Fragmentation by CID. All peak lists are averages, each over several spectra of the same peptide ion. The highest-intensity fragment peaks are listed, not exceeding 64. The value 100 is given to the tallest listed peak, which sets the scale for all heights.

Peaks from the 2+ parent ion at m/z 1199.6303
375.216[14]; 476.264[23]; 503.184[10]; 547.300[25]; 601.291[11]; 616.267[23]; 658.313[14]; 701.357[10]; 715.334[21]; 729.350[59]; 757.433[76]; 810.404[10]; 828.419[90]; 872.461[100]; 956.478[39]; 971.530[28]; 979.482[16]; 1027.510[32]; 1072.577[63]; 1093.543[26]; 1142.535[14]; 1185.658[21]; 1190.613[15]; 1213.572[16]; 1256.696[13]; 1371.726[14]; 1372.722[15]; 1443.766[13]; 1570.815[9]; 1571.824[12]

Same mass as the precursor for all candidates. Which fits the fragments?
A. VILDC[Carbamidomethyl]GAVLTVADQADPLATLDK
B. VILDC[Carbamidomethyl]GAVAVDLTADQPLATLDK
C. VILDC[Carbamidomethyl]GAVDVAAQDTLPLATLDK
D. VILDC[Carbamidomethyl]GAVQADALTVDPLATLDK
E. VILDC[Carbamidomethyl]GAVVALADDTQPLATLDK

Choice D (VILDC[Carbamidomethyl]GAVQADALTVDPLATLDK).

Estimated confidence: very high, 99%
Ions assigned: y8 (872.461); b8 (828.419); y7 (757.433); y10 (1072.577); b7 (729.350); b9 (956.478); b10 (1027.510); y9 (971.530); y21^2 (1093.543); y5 (547.300); y4 (476.264); y11 (1185.658); b12 (1213.572); y19^2 (979.482); precursor-H2O^2 (1190.613); y13 M+1 (1372.722); y3 (375.216); b11 (1142.535); y13 (1371.726); b6 (658.313); y12 (1256.696); y15 M+1 (1571.824); b5 (601.291); a7 (701.357); b8-H2O (810.404); y15 (1570.815)